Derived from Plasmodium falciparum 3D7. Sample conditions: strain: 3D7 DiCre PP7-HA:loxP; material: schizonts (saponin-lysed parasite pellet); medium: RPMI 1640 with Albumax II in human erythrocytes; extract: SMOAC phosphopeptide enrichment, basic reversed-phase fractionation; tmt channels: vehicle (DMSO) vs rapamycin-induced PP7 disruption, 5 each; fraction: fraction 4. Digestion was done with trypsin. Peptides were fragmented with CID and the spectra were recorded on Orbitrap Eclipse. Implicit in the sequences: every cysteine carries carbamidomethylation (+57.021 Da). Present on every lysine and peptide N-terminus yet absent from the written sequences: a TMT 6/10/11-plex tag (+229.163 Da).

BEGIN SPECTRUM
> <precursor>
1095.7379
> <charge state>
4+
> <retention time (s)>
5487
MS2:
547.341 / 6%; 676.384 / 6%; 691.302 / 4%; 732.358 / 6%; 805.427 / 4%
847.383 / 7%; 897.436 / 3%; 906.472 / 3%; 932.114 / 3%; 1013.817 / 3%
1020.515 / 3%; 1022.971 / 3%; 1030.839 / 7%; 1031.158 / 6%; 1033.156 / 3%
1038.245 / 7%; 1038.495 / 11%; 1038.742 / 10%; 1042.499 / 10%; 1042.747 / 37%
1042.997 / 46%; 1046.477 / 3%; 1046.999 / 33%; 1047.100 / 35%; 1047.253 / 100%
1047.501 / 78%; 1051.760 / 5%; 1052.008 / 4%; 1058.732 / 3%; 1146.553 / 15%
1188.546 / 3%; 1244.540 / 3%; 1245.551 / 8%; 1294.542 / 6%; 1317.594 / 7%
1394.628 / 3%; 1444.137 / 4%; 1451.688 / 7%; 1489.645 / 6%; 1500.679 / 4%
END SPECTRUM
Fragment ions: 547.341 y3, 676.384 y4, 805.427 y5, 906.472 y6, 1020.515 y7, 1244.540 y9, 691.302 y10²⁺, 897.436 y14²⁺, 732.358 b4, 847.383 b5, 1188.546 b8, 1317.594 b9, 1489.645 b11, 1146.553 y9-H3PO4
Candidates, best first:
* INCDDNNLEGDS(ph)FNVANRNDSIVLHGS(ph)NTEEGNK, probability 70%
* INCDDNNLEGDSFNVANRNDS(ph)IVLHGS(ph)NTEEGNK, probability 20%
The doubt is over which residue is modified.